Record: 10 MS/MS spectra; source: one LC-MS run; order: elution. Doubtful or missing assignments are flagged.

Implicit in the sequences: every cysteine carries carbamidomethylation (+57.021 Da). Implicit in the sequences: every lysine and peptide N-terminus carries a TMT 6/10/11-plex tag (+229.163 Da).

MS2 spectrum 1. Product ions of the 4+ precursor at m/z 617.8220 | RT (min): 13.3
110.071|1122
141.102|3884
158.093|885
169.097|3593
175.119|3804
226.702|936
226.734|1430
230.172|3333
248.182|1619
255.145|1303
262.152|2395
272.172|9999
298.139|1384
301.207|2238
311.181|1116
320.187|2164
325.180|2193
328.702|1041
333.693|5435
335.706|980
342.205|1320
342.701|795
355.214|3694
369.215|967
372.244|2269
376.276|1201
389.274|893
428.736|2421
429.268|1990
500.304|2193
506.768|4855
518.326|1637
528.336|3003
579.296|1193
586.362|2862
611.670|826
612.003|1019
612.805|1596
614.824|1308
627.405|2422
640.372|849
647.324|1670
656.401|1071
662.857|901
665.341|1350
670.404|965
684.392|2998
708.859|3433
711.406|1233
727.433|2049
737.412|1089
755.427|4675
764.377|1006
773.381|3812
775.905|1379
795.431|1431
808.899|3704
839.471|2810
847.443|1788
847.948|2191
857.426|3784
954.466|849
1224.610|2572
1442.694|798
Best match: no confident match

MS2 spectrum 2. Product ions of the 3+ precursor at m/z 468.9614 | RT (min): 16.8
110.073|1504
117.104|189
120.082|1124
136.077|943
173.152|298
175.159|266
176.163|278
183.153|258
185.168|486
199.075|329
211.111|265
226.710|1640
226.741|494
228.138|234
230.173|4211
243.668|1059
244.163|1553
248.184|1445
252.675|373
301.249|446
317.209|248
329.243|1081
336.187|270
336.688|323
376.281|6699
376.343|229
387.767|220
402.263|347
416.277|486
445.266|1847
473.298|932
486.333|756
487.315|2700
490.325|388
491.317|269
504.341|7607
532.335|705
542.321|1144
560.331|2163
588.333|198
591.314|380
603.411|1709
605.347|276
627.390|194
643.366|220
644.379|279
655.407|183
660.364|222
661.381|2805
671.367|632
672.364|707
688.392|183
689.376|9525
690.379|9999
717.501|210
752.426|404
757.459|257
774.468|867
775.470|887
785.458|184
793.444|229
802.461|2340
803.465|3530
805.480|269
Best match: VSGSELVQK (prob. 0.98)
Molecular formula: C56[13C]8H111N13[15N]2O19
Monoisotopic mass: 1403.8390 Da
Mass error: +16.6 ppm
Bonds covered: 8 of 8
Peak identities: 376.281 (y1) | 504.341 (y2) | 252.675 (y2 2+) | 603.411 (y3) | 329.243 (b1) | 416.277 (b2) | 473.298 (b3) | 560.331 (b4) | 689.376 (b5) | 802.461 (b6) | 486.333 (y2-H2O) | 487.315 (y2-NH3) | 244.163 (y2-NH3 2+) | 542.321 (b4-H2O) | 671.367 (b5-H2O) | 301.249 (a1) | 532.335 (a4) | 661.381 (a5) | 774.468 (a6) | 228.138 (int(VQ)) | 230.173 (cleaved tag)

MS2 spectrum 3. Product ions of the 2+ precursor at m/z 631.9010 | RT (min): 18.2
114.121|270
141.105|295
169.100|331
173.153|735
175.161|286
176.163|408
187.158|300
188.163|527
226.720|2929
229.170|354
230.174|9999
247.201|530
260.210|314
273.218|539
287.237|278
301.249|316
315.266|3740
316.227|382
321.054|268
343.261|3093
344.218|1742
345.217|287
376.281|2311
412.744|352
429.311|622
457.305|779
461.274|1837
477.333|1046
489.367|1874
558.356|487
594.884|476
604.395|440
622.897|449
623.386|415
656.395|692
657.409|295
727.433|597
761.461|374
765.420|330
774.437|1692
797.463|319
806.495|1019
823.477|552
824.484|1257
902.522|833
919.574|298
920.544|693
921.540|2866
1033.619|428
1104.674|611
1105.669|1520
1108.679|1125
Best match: NITTDLK (prob. 0.90)
Molecular formula: C50[13C]8H101N11[15N]2O17
Monoisotopic mass: 1261.7647 Da
Mass error: +18.0 ppm
Bonds covered: 6 of 6
Peak identities: 376.281 (y1) | 489.367 (y2) | 604.395 (y3) | 806.495 (y5) | 919.574 (y6) | 344.218 (b1) | 457.305 (b2) | 558.356 (b3) | 774.437 (b5) | 316.227 (a1) | 429.311 (a2) | 622.897 (prec-H2O 2+) | 623.386 (prec-NH3 2+) | 230.174 (cleaved tag) | 345.217 (b1 isotope)

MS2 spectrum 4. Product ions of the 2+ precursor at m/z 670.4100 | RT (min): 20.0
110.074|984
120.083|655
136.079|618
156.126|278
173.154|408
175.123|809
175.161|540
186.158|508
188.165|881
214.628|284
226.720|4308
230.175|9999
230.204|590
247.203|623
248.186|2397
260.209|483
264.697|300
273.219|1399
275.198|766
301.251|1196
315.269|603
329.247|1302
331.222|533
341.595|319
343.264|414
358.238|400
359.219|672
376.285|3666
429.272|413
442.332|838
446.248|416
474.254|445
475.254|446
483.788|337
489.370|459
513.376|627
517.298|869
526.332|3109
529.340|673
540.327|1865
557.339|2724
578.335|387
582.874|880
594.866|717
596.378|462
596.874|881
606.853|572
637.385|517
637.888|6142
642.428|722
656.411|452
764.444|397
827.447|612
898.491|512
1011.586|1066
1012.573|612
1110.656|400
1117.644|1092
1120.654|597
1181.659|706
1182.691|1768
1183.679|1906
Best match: VIAVGPGARDR (prob. 0.70) or other (prob. 0.30)
Peak identities: 175.123 (y1) | 446.248 (y3) | 517.298 (y4) | 827.447 (y8) | 898.491 (y9) | 1011.586 (y10) | 329.247 (b1) | 442.332 (b2) | 513.376 (b3) | 301.251 (a1) | 230.175 (cleaved tag) | 1012.573 (y10 isotope)

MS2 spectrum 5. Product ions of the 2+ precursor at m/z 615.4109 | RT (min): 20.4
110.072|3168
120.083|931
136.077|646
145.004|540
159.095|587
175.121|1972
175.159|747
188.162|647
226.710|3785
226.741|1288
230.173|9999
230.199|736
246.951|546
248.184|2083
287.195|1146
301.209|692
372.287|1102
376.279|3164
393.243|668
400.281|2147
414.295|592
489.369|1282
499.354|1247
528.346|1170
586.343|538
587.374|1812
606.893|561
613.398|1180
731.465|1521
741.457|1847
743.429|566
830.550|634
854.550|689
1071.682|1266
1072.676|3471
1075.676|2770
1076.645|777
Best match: GLVNQLK (prob. 0.90)
Molecular formula: C50[13C]8H102N12[15N]2O14
Monoisotopic mass: 1228.7909 Da
Mass error: +13.3 ppm
Bonds covered: 6 of 6
Peak identities: 376.279 (y1) | 489.369 (y2) | 731.465 (y4) | 830.550 (y5) | 287.195 (b1) | 400.281 (b2) | 499.354 (b3) | 613.398 (b4) | 741.457 (b5) | 854.550 (b6) | 372.287 (a2) | 606.893 (prec-NH3 2+) | 230.173 (cleaved tag)

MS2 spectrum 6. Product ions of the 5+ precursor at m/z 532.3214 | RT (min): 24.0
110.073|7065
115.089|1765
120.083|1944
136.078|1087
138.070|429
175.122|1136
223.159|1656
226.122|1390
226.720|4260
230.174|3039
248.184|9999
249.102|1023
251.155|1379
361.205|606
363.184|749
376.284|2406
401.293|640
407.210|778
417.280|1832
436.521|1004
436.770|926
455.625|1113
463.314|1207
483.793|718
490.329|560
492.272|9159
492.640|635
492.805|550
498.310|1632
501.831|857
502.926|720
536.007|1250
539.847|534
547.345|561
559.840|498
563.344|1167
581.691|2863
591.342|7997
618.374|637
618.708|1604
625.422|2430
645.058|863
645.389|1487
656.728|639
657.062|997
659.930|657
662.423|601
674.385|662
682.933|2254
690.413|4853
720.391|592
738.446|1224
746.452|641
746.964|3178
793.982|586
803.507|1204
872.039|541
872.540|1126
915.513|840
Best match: none found

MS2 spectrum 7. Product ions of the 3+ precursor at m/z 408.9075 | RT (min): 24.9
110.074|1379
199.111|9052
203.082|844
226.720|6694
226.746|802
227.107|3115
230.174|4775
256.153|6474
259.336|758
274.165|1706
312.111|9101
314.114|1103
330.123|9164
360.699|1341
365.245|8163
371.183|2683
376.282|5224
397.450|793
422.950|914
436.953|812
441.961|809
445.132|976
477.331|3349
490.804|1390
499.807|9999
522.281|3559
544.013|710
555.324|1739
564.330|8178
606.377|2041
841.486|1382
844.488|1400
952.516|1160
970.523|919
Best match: unassigned

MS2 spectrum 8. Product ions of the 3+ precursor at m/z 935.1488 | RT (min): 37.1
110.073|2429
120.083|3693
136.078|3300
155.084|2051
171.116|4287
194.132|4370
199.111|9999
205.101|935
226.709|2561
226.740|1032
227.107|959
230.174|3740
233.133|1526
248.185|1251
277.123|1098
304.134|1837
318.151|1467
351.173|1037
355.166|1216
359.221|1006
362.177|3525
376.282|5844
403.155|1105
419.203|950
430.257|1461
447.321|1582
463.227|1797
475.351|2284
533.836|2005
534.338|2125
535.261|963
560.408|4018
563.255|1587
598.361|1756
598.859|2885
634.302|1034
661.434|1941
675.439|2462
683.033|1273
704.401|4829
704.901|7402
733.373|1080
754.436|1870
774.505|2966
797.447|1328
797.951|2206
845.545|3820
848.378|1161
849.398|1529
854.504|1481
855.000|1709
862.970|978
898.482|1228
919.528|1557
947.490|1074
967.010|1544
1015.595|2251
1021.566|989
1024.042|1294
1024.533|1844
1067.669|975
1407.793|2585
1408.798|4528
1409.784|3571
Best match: unassigned

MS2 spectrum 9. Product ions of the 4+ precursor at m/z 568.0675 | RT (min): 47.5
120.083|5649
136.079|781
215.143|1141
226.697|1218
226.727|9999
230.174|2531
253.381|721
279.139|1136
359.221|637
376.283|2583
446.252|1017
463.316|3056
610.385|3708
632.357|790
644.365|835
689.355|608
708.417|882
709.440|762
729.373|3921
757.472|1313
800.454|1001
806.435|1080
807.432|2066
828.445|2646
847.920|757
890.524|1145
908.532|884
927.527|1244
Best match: DTPEGVVFGNLDSVFSK (prob. 0.99)
Molecular formula: C97[13C]8H163N21[15N]2O32
Monoisotopic mass: 2268.2044 Da
Mass error: +16.1 ppm
Bonds covered: 6 of 16
Peak identities: 376.283 (y1) | 463.316 (y2) | 610.385 (y3) | 446.252 (b2) | 729.373 (b5) | 828.445 (b6) | 800.454 (a6) | 120.083 (immonium F) | 230.174 (cleaved tag)

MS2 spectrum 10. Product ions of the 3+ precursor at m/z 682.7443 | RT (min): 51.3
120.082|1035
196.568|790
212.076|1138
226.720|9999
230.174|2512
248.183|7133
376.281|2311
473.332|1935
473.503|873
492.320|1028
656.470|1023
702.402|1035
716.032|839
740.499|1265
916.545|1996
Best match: not identified

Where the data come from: The sample originates from Arabidopsis thaliana. Sample conditions: material: whole seedlings. The proteins were cleaved with trypsin. Instrument: Q Exactive; fragmentation: HCD.